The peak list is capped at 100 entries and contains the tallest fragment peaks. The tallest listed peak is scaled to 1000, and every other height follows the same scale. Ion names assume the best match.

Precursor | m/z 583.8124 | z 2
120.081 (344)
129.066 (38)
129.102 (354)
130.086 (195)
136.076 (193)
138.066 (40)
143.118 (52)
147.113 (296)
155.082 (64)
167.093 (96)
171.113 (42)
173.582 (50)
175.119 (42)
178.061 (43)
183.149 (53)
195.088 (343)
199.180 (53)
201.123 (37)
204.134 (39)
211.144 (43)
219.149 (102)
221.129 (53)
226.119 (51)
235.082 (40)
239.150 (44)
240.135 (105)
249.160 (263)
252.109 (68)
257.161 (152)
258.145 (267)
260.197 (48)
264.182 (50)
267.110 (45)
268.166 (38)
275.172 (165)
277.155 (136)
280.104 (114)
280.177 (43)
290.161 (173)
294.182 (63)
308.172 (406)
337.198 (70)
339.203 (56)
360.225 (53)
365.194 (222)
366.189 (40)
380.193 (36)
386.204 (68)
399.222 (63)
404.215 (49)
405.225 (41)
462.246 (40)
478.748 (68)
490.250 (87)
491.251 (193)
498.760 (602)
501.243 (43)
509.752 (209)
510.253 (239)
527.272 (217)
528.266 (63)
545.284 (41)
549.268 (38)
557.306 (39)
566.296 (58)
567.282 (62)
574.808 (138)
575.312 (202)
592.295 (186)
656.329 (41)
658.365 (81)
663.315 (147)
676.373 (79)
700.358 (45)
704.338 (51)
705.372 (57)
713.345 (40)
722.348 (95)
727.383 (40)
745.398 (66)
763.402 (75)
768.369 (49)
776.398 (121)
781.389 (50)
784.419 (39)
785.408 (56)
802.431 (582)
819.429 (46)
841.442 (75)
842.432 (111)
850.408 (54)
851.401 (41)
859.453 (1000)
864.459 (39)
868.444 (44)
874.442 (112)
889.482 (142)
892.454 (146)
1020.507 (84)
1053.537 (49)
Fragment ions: 147.113 y1 +K | 275.172 y2 +Q | 404.215 y3 +E | 491.251 y4 +S | 592.295 y5 +T | 705.372 y6 +L | 802.431 y7 +P | 859.453 y8 +G | 498.760 y9++ +H | 1053.537 y10 +G | 527.272 y10++ | 171.113 b2 +LG | 308.172 b3 +H | 365.194 b4 +G | 462.246 b5 +P | 676.373 b7 +LT | 892.454 b9 +SE | 1020.507 b10 +Q | 129.102 y1-H2O | 130.086 y1-NH3 | 257.161 y2-H2O | 258.145 y2-NH3 | 386.204 y3-H2O | 784.419 y7-H2O | 785.408 y7-NH3 | 841.442 y8-H2O | 842.432 y8-NH3 | 490.250 y9-NH3++ | 290.161 b3-H2O | 658.365 b7-H2O | 745.398 b8-H2O | 874.442 b9-H2O | 143.118 a2 | 280.177 a3 | 337.198 a4 | 864.459 a9 | 574.808 p-H2O++ | 155.082 internal GP | 167.093 internal GH-CO | 183.149 internal PL-CO | 195.088 internal GH | 211.144 internal PL | 252.109 internal GHG | 268.166 internal GPL | 399.222 internal PLTS | 405.225 internal HGPL | 528.266 internal PLTSE | 656.329 internal PLTSEQ
Best hit: LGHGPLTSEQK - 0.99
PTMs: none
Monoisotopic mass: 1165.6091 Da
Precursor error: +1.0 ppm
Protein: Odorant-binding protein 1a (Obp1a, Q9D3H2)
Order not fixed by the main ion series: none

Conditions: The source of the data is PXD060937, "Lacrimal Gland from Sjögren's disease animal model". Derived from Mus musculus. Recorded for this sample: material: lacrimal gland; strain: NOR/LtJ (NOD-derived); health: Sjögren's disease model (dry eye); time: 38 weeks of age; extract: urea lysate, S-Trap tryptic digest. The enzyme used for digestion was trypsin. Instrument used: Orbitrap Fusion ETD. Fragmentation used: HCD.